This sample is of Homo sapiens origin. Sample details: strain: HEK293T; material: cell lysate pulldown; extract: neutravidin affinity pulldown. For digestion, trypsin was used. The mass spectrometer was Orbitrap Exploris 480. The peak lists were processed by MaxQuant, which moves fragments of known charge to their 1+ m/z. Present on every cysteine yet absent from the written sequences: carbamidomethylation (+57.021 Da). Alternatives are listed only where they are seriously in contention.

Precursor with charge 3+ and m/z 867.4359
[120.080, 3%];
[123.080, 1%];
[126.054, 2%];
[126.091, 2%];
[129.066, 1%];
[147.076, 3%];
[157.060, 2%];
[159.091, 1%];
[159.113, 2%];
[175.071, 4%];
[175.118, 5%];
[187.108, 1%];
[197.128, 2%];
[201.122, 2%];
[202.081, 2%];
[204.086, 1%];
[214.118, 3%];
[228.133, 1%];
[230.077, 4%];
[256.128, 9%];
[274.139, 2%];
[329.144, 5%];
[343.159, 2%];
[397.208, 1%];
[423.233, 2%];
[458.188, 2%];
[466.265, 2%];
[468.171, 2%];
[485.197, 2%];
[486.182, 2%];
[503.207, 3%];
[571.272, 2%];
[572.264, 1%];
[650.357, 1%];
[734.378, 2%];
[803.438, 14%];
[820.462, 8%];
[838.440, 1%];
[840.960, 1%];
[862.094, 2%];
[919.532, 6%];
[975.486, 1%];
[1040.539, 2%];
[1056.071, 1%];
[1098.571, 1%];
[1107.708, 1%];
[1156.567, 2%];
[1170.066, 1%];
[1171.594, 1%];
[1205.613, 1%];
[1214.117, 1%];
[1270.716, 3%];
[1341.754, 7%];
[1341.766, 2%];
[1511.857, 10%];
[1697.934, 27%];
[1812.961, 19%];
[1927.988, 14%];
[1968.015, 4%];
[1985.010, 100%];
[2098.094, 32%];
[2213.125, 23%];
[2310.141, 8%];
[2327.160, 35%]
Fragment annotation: nothing assigned
Sequence: no reliable match